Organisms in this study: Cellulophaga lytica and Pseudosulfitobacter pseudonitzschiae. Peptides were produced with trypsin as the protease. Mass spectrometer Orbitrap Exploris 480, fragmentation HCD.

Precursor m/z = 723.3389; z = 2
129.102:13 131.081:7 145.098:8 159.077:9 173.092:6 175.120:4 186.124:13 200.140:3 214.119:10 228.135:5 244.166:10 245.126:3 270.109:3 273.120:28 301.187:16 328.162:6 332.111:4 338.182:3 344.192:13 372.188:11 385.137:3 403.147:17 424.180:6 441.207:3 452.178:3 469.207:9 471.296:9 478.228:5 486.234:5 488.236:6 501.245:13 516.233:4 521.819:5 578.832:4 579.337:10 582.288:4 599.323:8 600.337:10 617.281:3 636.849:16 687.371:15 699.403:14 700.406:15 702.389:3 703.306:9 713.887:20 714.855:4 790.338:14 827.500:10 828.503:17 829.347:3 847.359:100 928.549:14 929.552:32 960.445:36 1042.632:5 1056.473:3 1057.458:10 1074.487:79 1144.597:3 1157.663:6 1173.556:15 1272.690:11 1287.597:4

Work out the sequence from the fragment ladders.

The precursor at m/z 723.3389, charge 2+, has a neutral mass of 1444.663 Da.

The y series is read from the C-terminus and starts from water plus a proton (19.018):
y1 175.120: +156.102 = R
y2 338.182: +163.062 = Y
y3 501.245: +163.063 = Y
y5 703.306: +202.061 = possibly A + M, or C + V, or D + S (order not shown)
y6 790.338: +87.032 = S
y7 847.359: +57.021 = G
y8 960.445: +113.086 = L/I
y9 1074.487: +114.042 = N
y10 1173.556: +99.069 = V
y11 1287.597: +114.041 = N
Delta mass, final y ion to intact peptide (MH+): 158.07 = possibly A + S, or G + T (order not shown)

b series | from N-terminus | start H+ (1.007):
b2 159.077: +158.070 = possibly A + S, or G + T (order not shown)
b3 273.120: +114.043 = N
b4 372.188: +99.068 = V
b5 486.234: +114.046 = N
b6 599.323: +113.089 = L/I

That gives [gap 158.070]NVNLGS[gap 202.061]YYR; these steps do not settle the rest. I and L are not distinguished.

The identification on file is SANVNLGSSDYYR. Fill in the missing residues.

SA accounts for the 158.070 gap (calc. 158.069).
SD accounts for the 202.061 gap (calc. 202.059).
Whole peptide: calculated 1444.658 Da, measured 1444.663.

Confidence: almost certain, 99%
Marked peaks: 847.359 [y7]; 1074.487 [y9]; 960.445 [y8]; 273.120 [b3]; 1173.556 [y10]; 790.338 [y6]; 344.192 [a4]; 186.124 [int NV-CO]; 501.245 [y3]; 372.188 [b4]; 1057.458 [y9-NH3]; 214.119 [int NV]; 469.207 [b5-NH3]; 703.306 [y5]; 159.077 [b2]; 599.323 [b6]; 131.081 [a2]; 328.162 [int NVN]; 424.180 [y7^2]; 486.234 [b5]; 228.135 [int NL]; 582.288 [b6-NH3]; 1287.597 [y11]; 175.120 [y1]; 829.347 [y7-H2O]; 1056.473 [y9-H2O]; 245.126 [a3]; 338.182 [y2]; 200.140 [int NL-CO]